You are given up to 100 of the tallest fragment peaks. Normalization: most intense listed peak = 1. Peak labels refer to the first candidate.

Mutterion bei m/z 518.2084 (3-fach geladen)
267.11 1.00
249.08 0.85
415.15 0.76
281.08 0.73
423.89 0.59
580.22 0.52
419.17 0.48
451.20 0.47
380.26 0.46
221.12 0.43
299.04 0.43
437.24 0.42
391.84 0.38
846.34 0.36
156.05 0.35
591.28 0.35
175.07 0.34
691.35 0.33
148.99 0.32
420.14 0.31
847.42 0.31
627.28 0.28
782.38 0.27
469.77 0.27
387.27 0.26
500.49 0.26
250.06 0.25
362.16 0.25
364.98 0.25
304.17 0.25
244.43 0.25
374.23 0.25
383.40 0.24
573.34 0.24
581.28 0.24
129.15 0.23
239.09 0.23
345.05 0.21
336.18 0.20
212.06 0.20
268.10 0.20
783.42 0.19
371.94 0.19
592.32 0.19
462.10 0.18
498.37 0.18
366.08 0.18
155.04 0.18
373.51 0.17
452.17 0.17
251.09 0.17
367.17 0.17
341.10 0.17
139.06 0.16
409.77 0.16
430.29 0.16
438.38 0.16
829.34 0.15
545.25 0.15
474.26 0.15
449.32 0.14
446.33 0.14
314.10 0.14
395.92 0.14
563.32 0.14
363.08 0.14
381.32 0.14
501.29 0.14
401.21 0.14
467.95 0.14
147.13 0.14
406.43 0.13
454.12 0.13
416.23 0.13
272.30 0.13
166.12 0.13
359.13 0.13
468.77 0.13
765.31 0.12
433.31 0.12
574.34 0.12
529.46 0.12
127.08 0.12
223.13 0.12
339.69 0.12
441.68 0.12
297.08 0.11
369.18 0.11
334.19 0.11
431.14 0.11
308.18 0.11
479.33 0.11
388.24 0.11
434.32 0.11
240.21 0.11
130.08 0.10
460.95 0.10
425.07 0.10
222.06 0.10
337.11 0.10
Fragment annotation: 175.07: y1 | 304.17: y2 | 451.20: y3 | 580.22: y4 | 267.11: b2 | 380.26: b3 | 437.24: b4 | 591.28: b6 | 339.69: b7²⁺ | 249.08: b2-H2O | 362.16: b3-H2O | 419.17: b4-H2O | 374.23: b8-H3PO4²⁺ | 239.09: a2 | 381.32: b3 13C | 452.17: y3 13C | 581.28: y4 13C
Peptide: EHLGPGSS(+79.97)QEM(+15.99)ER
Reliability: moderate
Runners-up: EHLGPGS(+79.97)SQEM(+15.99)ER, very low
The fragments leave the site open.
From protein: Secretogranin-2 (Scg2, Q03517) | Species: Mus musculus | Measured neutral mass: 1551.603 Da

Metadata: Source organism: Mus musculus. Data acquired on Orbitrap Fusion Lumos. Fragment masses are of low resolution, good to about 0.5 m/z.